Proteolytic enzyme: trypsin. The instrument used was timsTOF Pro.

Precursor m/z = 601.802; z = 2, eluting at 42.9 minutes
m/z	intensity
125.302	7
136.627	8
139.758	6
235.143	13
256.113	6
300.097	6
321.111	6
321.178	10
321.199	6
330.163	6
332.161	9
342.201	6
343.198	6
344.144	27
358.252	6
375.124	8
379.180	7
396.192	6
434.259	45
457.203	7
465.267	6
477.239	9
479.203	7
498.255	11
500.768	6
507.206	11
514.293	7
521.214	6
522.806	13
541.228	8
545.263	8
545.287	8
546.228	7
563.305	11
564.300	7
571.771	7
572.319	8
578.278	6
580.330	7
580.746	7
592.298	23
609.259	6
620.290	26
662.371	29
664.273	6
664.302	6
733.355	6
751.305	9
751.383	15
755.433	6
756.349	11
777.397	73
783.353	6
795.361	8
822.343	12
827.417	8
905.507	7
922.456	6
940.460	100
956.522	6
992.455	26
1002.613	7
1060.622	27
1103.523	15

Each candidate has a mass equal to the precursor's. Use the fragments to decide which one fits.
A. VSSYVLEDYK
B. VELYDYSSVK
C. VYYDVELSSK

C fits best. Number of matched b and y ions: 1 for A, 4 for B and 8 for C.

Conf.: near certain, 99%
Ions assigned:
- y8+, 940.460
- y7+, 777.397
- y4+, 434.259
- y6+, 662.371
- int. DVE, 344.144
- y9+, 1103.523
- a2+, 235.143
- int. YDVE, 507.206
- y5+, 563.305
- y3+, 321.178
- y5-H2O+, 545.287
- b4+, 541.228
- y8-H2O+, 922.456
- int. ELS, 330.163
- int. VEL, 342.201